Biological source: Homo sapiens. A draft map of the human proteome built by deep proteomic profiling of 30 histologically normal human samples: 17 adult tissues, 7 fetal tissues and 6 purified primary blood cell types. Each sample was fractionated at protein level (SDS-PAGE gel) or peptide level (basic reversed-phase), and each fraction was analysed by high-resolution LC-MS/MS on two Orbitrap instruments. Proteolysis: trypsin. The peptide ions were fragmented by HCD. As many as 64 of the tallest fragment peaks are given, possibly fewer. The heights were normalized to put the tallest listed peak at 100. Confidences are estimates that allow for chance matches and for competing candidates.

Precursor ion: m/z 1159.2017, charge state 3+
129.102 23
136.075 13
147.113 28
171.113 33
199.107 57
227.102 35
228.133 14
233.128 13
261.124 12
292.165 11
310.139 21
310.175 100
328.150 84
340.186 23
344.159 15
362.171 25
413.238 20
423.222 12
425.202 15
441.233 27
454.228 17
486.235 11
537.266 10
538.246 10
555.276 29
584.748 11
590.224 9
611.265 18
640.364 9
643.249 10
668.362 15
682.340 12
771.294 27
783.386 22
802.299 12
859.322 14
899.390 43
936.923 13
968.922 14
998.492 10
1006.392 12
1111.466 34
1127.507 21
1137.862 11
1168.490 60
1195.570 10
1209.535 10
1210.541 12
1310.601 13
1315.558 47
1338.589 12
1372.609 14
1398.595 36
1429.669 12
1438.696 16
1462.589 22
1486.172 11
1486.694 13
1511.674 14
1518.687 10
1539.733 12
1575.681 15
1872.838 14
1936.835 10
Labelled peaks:
147.11	y1 +K
310.18	y2 +Y
425.20	y3 +D
611.27	y5 +GE
771.29	y6 +C(cam)
899.39	y7 +K
1111.47	y9 +PD
1168.49	y10 +G
584.75	y10 2+
1315.56	y11 +F
1462.59	y12 +M(ox)
1575.68	y13 +I
1936.84	y16 +PYT
968.92	y16 2+
1209.54	y20 2+
199.11	b2 +TP
328.15	b3 +E
441.23	b4 +L
555.28	b5 +N
668.36	b6 +L
783.39	b7 +D
1195.57	b10 +QFH
1310.60	b11 +D
1438.70	b12 +K
1539.73	b13 +T
129.10	y1-H2O
292.17	y2-H2O
1398.60	y12-CH4SO
1511.67	y13-CH4SO
1872.84	y16-CH4SO
936.92	y16-CH4SO 2+
1338.59	y22-NH3 2+
310.14	b3-H2O
423.22	b4-H2O
537.27	b5-H2O
538.25	b5-NH3
998.49	b17-H2O 2+
171.11	a2
413.24	a4
640.36	a6
1137.86	p-CH4SO 3+
227.10	int(PE)
228.13	int(LN)
233.13	int(PY-CO)
261.12	int(PY)
340.19	int(PEL)
344.16	int(TPY-H2O)
362.17	int(TPY)
454.23	int(PELN)
682.34	int(PELNLD)
136.08	imm. Y
Peptide: TPELNLDQFHDKTPYTIM(ox)FGPDKC(cam)GEDYK [0.99]
Modifications: oxidation on M18 and carbamidomethylation on C24
Molecular formula: C154H227N37O51S2
Theoretical neutral mass: 3474.5748 Da
Cleavages seen: 22 of 28
Protein's organism: Homo sapiens
Stretches of unproven order: T1-P2, Q8-F9, P14-T16, P21-D22, G25-E26